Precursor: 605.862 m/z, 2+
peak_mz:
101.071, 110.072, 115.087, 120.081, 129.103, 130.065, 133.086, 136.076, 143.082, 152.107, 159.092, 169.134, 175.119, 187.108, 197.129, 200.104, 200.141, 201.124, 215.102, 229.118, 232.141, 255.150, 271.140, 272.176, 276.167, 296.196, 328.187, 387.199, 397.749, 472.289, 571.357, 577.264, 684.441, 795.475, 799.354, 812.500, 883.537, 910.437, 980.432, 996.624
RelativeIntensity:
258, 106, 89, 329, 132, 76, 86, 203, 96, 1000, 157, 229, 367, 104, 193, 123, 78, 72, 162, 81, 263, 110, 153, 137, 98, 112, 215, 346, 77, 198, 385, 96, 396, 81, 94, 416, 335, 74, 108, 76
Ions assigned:
812.500 → y6
684.441 → y5
571.357 → y4
175.119 → y1
883.537 → y7
101.071 → Imm-Q
328.187 → b3
472.289 → y3
215.102 → b2
187.108 → a2
276.167 → y2
795.475 → y6-NH3
397.749 → y6-H2O 2+
996.624 → y8
Rank 1: VDLAQLVK(cr)TR [very strong]
Mods: crotonylation on K8
Molecular formula: C54H95N15O16
Share of listed intensity explained: 41%
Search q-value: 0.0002
From protein: Biosynthetic arginine decarboxylase (speA, Q8XCX9)
Residues: 70-79
Taxon: Escherichia coli
Neutral mass: 1209.709 Da

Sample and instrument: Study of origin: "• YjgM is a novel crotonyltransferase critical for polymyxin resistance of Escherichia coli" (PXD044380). Source species: Escherichia coli. Whole-cell protein digested with trypsin; crotonyl-lysine peptides enriched with anti-crotonyl resin; nanoLC on a 15 cm C18 column with a 40 min gradient; NSI Q Exactive Plus MS/MS. Protease: trypsin. Fragmentation method: HCD.